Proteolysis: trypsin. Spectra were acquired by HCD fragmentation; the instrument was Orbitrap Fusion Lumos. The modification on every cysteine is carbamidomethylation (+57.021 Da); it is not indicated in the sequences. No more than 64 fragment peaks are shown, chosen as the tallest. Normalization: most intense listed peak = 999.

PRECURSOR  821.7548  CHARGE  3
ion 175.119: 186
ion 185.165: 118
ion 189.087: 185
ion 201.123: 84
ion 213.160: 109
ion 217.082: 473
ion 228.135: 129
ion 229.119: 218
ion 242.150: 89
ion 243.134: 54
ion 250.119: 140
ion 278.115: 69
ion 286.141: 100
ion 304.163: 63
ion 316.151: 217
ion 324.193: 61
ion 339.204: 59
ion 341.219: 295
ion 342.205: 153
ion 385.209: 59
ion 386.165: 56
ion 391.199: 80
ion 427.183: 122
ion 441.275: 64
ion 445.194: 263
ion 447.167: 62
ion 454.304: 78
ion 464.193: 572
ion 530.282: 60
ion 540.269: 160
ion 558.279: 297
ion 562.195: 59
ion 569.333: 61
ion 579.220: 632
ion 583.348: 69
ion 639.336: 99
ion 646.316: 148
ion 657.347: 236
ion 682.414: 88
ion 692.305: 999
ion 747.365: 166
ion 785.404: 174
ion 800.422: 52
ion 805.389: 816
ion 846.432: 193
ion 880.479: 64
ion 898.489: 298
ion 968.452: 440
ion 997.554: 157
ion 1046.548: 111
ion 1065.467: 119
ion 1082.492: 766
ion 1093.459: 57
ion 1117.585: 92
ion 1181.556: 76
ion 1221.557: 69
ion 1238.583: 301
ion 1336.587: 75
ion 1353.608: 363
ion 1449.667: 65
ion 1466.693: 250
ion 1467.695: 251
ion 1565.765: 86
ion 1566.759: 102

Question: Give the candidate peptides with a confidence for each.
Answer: SEVELVQLVIDGVNYLIDCER (99%)

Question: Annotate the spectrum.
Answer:
y1	175.119
int. LV-CO	185.165
a2	189.087
int. EV-CO	201.123
int. LV	213.160
b2	217.082
int. VQ	228.135
int. EV	229.119
int. QL	242.150
int. EL	243.134
int. NY-CO	250.119
int. NY	278.115
int. IDG	286.141
y2	304.163
b3	316.151
int. VEL-H2O	324.193
int. LVQ	341.219
int. VEL	342.205
int. VIDG	385.209
int. NYL	391.199
b4-H2O	427.183
b4	445.194
y3-NH3	447.167
int. LVQL	454.304
y3	464.193
a5	530.282
b5-H2O	540.269
b5	558.279
y4-NH3	562.195
y4	579.220
b6-H2O	639.336
b6	657.347
y5	692.305
b7	785.404
y6	805.389
b8-H2O	880.479
b8	898.489
y7	968.452
b9	997.554
y8-NH3	1065.467
y8	1082.492
y9	1181.556
y10-NH3	1221.557
y10	1238.583
y11-NH3	1336.587
y11	1353.608
y12-NH3	1449.667
y12	1466.693
y12 isotope	1467.695
y13	1565.765
y13 isotope	1566.759
Another precursor seems to contribute: QAADMILLDDNFASIVTGVEEGR/3 at m/z 822.07, with b4 386.165, y6 646.316, y7 747.365, y8 846.432, y10 1046.548, y11 1117.585